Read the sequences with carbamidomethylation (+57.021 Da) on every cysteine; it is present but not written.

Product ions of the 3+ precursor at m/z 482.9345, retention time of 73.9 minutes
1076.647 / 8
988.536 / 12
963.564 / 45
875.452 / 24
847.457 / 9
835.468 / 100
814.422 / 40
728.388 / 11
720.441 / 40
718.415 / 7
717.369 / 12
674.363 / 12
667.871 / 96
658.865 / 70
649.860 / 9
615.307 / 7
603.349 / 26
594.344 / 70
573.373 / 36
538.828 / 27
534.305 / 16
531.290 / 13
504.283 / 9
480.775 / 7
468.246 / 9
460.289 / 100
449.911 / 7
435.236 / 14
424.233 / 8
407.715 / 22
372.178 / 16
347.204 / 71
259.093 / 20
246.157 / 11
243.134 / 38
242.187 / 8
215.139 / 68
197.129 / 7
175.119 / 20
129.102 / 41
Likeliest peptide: VPSLHVPWLQDR
ID confidence: high, 90%
Mods: none; Chemical formula: C67H103N19O17; Calculated monoisotopic mass: 1445.7779 Da; Precursor error: +2.6 ppm; Share of listed intensity explained: 13%; Cleavages seen: 7 of 11; Protein: Ribonuclease P protein subunit p38 (Rpp38, G3GVS1); Residues: 194-205; Taxon: Cricetulus griseus; Precursor neutral mass: 1445.782 Da
Annotation: [(814.42, "y6"), (407.72, "y6++"), (175.12, "y1"), (534.31, "b5"), (531.29, "y4"), (674.36, "y11++"), (717.37, "y5"), (197.13, "b2"), (449.91, "y11+++")]
Likely co-fragmented peptide: IEEIKDFLLTAR [z=3] - b2 243.13, y2 246.16, y3 347.20, b3 372.18, y4 460.29, y5 573.37, y6 720.44, b6 728.39, y7 835.47, b7 875.45, y8 963.56, b8 988.54, y9 1076.65

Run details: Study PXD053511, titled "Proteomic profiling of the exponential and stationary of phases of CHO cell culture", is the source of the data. Origin (species): Cricetulus griseus. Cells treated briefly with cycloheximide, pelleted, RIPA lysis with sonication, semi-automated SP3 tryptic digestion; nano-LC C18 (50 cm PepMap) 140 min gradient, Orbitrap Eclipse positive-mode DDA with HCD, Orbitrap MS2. Conditions of this sample: strain: CHO-K1GS (non-antibody producing); material: cell pellet; medium: CD FortiCHO with 4 mM L-glutamine; treatment: cycloheximide before harvest; dose: 100 µg/ml for 5 min; time: 96 h (exponential phase). Digested with trypsin. Fragment spectra were generated by HCD and measured on Orbitrap Eclipse.